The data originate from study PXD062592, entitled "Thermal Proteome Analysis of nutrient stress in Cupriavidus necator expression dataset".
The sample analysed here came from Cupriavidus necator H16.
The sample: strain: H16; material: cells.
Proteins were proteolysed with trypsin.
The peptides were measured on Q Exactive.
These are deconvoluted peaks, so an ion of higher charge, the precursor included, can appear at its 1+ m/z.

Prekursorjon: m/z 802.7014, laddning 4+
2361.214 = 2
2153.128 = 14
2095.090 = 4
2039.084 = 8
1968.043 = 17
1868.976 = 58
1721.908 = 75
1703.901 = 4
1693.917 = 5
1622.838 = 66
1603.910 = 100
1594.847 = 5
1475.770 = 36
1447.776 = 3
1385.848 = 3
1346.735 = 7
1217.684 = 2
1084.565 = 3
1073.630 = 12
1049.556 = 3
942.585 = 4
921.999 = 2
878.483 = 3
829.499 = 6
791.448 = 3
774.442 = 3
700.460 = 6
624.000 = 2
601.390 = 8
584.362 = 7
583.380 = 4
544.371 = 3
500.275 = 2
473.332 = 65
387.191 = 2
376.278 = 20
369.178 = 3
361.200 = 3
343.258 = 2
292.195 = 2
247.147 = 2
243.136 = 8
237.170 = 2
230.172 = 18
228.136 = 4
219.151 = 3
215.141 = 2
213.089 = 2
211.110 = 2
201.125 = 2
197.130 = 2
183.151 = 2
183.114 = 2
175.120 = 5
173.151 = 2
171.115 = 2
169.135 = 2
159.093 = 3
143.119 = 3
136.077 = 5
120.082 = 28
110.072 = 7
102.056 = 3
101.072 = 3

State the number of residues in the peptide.
23 residues.

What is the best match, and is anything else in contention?
* [TMT6plex]-IEK[TMT6plex]EDGSEEFVFVAGGILEVQPK[TMT6plex] 99%

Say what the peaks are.
b11 at 1721.908, b10 at 1622.838, y2 at 473.332, b12 at 1868.976, b9 at 1475.770, imm F at 120.082, y1 at 376.278, whole tag at 230.172, b13 at 1968.043, b16 at 2153.128, b5 at 1073.630, int LE at 243.136, b14 at 2039.084, y3 at 601.390, y3-NH3 at 584.362, b8 at 1346.735, y4 at 700.460, y5 at 829.499, a11 at 1693.917, a10 at 1594.847, int VQ at 228.136, y6 at 942.585, b11-H2O at 1703.901, y3-H2O at 583.380, imm Q at 101.072, a9 at 1447.776, int VA-CO at 143.119, imm E at 102.056, int FV-CO at 219.151, y2(2+) at 237.170, int FV at 247.147, int VA at 171.115, b7 at 1217.684, y20-H2O at 2361.214, int LE-CO at 215.141, b1 at 343.258